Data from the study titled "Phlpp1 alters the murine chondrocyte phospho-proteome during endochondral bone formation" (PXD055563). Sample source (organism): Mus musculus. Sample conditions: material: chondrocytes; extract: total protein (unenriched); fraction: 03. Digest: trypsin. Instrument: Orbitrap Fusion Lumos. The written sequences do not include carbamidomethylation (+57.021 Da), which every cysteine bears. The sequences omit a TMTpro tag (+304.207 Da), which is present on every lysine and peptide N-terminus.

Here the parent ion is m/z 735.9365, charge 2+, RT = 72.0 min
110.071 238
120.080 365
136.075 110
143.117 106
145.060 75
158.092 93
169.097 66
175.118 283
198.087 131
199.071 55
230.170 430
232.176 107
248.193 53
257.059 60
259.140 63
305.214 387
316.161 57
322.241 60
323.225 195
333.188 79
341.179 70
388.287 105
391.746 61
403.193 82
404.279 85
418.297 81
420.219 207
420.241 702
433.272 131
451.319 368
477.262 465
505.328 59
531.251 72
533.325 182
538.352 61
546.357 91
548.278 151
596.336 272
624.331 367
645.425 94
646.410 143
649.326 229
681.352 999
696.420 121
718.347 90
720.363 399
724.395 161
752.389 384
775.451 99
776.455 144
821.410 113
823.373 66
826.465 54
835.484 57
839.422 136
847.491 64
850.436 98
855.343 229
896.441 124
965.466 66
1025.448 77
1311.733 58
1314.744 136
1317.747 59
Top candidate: DLLEASSK - high
Mods: only the fixed ones
Mass error: -0.1 ppm
Intensity explained: 20%
Cleavages seen: 6 of 7
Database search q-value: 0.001
Source protein: DnaJ homolog subfamily C member 15 (Dnajc15, Q78YY6)
Stretches of unproven order: A5-S6
Explained peaks:
451.319  y_1
538.352  y_2
696.420  y_4
420.241  b_1
533.325  b_2
646.410  b_3
775.451  b_4
505.328  a_2
305.214  intact tag